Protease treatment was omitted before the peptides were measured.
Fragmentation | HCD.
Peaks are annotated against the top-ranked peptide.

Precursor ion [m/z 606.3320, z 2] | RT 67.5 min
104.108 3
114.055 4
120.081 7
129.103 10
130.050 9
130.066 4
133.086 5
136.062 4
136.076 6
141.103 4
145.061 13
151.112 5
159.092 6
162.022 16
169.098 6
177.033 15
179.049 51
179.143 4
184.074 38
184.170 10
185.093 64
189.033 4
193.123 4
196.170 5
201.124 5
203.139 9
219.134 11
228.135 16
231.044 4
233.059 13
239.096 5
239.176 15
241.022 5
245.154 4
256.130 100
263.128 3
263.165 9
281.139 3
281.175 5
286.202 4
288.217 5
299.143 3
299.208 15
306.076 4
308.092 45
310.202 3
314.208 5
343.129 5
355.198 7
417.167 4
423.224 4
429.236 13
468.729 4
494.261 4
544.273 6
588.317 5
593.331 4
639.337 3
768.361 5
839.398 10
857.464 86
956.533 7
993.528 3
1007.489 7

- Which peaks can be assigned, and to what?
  {"219.134": "y2 +TV", "857.464": "y7", "429.236": "y7 2+", "956.533": "y8 +V", "114.055": "b1 +[Acetyl]-A", "185.093": "b2 +A", "256.130": "b3 +A", "355.198": "b4 +V", "993.528": "b9", "201.124": "y2-H2O", "228.135": "a3", "639.337": "int PQRAW", "159.092": "immonium W"}

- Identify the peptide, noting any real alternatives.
  [Acetyl]-AAAVPQRAWTV
How sure: 99%

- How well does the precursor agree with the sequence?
  The m/z calculates to 606.3302, so the error is +3.0 ppm.

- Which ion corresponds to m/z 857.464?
  The ion y7 accounts for m/z 857.464: the last 7 residues (PQRAWTV), charge 1+.